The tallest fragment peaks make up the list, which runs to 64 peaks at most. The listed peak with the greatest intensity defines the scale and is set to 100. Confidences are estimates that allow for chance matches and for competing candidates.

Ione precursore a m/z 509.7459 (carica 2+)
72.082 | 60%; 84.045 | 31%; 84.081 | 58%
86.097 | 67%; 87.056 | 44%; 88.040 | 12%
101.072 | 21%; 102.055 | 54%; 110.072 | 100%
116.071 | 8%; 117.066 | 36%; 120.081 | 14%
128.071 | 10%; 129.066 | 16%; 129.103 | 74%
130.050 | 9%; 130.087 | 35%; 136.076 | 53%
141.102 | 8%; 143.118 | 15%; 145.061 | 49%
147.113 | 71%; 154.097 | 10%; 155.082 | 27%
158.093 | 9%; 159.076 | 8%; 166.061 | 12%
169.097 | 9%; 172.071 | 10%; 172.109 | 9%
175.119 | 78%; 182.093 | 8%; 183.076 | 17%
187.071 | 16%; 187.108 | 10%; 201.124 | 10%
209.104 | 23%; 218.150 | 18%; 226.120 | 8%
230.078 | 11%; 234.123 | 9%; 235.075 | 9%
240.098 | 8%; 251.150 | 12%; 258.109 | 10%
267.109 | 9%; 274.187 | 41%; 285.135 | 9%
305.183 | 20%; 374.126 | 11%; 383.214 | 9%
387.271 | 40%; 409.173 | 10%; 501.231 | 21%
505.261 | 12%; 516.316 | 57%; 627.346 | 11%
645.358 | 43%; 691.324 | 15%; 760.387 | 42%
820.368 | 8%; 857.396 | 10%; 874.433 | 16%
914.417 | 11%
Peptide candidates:
- SGNDEEIVR (99%)
Modifications: none
Monoisotopic mass: 1017.4727 Da
Bond coverage: 7 of 8
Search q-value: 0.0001
Organism: Caenorhabditis elegans
Neutral mass: 1017.477 Da
Stretches of unproven order: S1-G2
Identified fragments:
- y(1), 175.119
- Imm-L/I, 86.097
- Imm-V, 72.082
- y(4), 516.316
- Imm-E, 102.055
- b(2), 145.061
- Imm-N, 87.056
- y(5), 645.358
- y(6), 760.387
- y(2), 274.187
- y(3), 387.271
- a(2), 117.066
- Imm-E-18, 84.045
- prec-17^2, 501.231
- y(7), 874.433
- Imm-D, 88.040
- y(8)-17, 914.417
- y(5)-18, 627.346
- b(4), 374.126
- y(7)-17, 857.396
- y(1)-17, 158.093

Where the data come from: The study's record names Caenorhabditis elegans and Homo sapiens. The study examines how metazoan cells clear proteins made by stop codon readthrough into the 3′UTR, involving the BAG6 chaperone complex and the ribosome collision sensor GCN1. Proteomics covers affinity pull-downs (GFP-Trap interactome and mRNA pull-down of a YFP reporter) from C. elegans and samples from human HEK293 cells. Worm lysates were used for GFP-Trap or UV-crosslinked biotinylated-probe mRNA pull-down. Bound proteins were digested on-bead with the iST kit (trypsin) and measured label-free on a Q Exactive HF. The digest was prepared with trypsin. Mass spectrometer: Q Exactive HF. Fragmentation method: HCD.